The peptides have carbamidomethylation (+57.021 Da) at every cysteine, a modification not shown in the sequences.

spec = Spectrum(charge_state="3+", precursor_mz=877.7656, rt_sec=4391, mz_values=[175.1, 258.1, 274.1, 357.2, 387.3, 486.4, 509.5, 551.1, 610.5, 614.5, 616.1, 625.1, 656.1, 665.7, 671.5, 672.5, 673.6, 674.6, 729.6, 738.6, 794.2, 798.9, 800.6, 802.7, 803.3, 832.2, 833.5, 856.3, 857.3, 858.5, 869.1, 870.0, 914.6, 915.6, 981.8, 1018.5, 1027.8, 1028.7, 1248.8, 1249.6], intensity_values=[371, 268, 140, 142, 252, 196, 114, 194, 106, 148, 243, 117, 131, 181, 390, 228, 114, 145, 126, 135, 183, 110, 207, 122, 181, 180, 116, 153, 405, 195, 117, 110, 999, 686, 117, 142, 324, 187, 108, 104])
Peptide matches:
1. HTANGFGFGETEVQELGGEGQVLVR	firm
Modified residues: none | Elemental formula: C114H175N33O39 | Explained intensity: 67% | Bond coverage: 15 of 24 | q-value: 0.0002 | Protein: Protein-export membrane protein SecF (secF, A0A1S1PA29) | Neutral mass: 2630.275 Da | Residues the ladder does not order: H1-F8, G9-E10, T11-E12
Peaks accounted for:
- 175.1: y1+
- 274.1: y2+
- 387.3: y3+
- 486.4: y4+
- 614.5: y5+
- 625.1: b12++
- 671.5: y6+
- 674.6: b13++
- 729.6: b14-H2O++
- 738.6: b14++
- 794.2: b15-H2O++
- 800.6: y7+
- 803.3: b15++
- 832.2: b8+
- 857.3: y8+
- 858.5: y8+ M+1
- 914.6: y9+
- 915.6: y9+ M+1
- 1018.5: b10+
- 1027.8: y10+
- 1028.7: y10+ M+1

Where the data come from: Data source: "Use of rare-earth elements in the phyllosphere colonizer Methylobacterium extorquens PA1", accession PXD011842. In terms of species, the sample is from Methylorubrum extorquens PA1. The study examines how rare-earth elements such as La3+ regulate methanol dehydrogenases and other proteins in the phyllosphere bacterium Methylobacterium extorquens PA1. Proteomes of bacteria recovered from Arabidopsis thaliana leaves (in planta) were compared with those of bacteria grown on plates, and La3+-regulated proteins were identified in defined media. The sample: strain: PA1; material: bacterial cells. Cleaved with trypsin. Spectra were acquired by HCD fragmentation; the instrument was Orbitrap Fusion. Fragments were measured at unit resolution, so match them within 0.5 m/z.